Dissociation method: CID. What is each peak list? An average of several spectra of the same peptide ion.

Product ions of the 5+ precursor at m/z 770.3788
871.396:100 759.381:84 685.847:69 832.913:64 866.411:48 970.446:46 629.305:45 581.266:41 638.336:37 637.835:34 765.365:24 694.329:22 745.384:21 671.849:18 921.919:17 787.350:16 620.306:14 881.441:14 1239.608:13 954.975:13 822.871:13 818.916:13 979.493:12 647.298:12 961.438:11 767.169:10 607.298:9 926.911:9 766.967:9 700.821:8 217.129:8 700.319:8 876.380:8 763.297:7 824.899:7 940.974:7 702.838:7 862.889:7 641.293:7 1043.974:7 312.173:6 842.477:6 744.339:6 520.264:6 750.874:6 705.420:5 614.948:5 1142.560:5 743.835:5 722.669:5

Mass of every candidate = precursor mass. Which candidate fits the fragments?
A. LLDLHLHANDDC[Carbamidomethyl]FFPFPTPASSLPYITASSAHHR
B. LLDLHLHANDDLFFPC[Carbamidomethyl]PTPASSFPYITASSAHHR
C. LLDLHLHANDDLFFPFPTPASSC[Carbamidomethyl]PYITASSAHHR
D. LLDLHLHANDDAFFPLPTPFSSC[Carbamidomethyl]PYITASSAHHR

Pick C, LLDLHLHANDDLFFPFPTPASSC[Carbamidomethyl]PYITASSAHHR. Compare the matched b and y ions: 13 for A, 20 for B, 28 for C and 16 for D.

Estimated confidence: 99%
Ion assignments:
y2: 312.173
y4: 520.264
y16³⁺: 581.266
y5: 607.298
y17³⁺: 614.948
y11²⁺: 620.306
b11²⁺: 629.305
y18³⁺: 647.298
b12²⁺: 685.847
y6: 694.329
y12²⁺: 700.319
y12²⁺ iso1: 700.821
b6: 705.420
y13²⁺: 743.835
y13²⁺ iso1: 744.339
b13-NH3²⁺: 750.874
b13²⁺: 759.381
y7: 765.365
prec-NH3⁵⁺: 766.967
prec-NH3⁵⁺ iso1: 767.169
y14²⁺: 787.350
y15²⁺: 822.871
b14²⁺: 832.913
b7: 842.477
y16-NH3²⁺: 862.889
y8: 866.411
y16²⁺: 871.396
b15²⁺: 881.441
y17²⁺: 921.919
b16²⁺: 954.975
y18-H2O²⁺: 961.438
y18²⁺: 970.446
y9: 979.493
y19²⁺: 1043.974
y11: 1239.608